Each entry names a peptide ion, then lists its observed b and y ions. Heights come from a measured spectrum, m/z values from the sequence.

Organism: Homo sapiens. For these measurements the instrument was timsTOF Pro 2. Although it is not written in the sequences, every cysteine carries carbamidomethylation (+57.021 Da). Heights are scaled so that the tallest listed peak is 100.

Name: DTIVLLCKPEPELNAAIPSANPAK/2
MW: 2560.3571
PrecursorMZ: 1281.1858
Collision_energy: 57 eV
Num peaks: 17
315.203 68 y3
330.166 45 b3
429.234 40 b4
500.283 78 y5
542.318 100 b5
655.403 19 b6
684.367 84 y7
797.452 21 y8
815.433 54 b7
868.489 17 y9
939.526 4 y10
943.528 19 b8
1040.581 32 b9
1053.569 43 y11
1166.653 23 y12
1169.623 32 b10
1392.748 12 y14

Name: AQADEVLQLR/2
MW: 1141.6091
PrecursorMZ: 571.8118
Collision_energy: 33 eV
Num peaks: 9
271.140 20 b3
386.167 46 b4
416.262 27 y3
529.346 92 y4
614.278 25 b6
628.414 56 y5
757.457 40 y6
872.484 54 y7
943.521 100 y8

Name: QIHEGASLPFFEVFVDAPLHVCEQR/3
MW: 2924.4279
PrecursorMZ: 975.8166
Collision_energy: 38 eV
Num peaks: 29
379.209 55 b3
432.220 82 y3
508.251 58 b4
519.761 87 y8++
592.251 69 y4
612.793 52 y10++
636.310 38 b6
662.327 100 y11++
678.833 62 b12++
691.319 41 y5
723.342 22 b7
728.367 11 b13++
735.862 67 y12++
785.396 33 y13++
801.901 36 b14++
836.426 57 b8
851.435 52 b15++
908.949 26 b16++
941.462 40 y7
1038.515 78 y8
1045.512 55 y17++
1080.547 51 b10
1102.054 54 y18++
1109.552 35 y9
1167.599 5 b21++
1209.599 55 y21++
1224.579 65 y10
1274.120 45 y22++
1470.716 5 y12

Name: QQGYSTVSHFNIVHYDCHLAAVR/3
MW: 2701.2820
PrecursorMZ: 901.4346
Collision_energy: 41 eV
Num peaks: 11
665.289 31 b6
670.830 64 y11++
826.435 46 y7
941.462 56 y8
969.973 79 y16++
1019.507 59 y17++
1070.031 64 y18++
1113.547 57 y19++
1135.517 80 b10
1223.590 100 y21++
1241.584 68 y10

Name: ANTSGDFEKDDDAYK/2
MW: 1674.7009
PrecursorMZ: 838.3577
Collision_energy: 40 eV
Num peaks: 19
310.176 34 y2
381.213 100 y3
496.240 70 y4
546.215 32 b6
611.267 43 y5
693.284 34 b7
726.294 50 y6
822.326 61 b8
854.389 50 y7
983.432 52 y8
1065.448 45 b10
1130.500 36 y9
1180.475 43 b11
1245.527 16 y10
1295.502 21 b12
1302.548 40 y11
1366.539 38 b13
1389.580 45 y12
1529.603 27 b14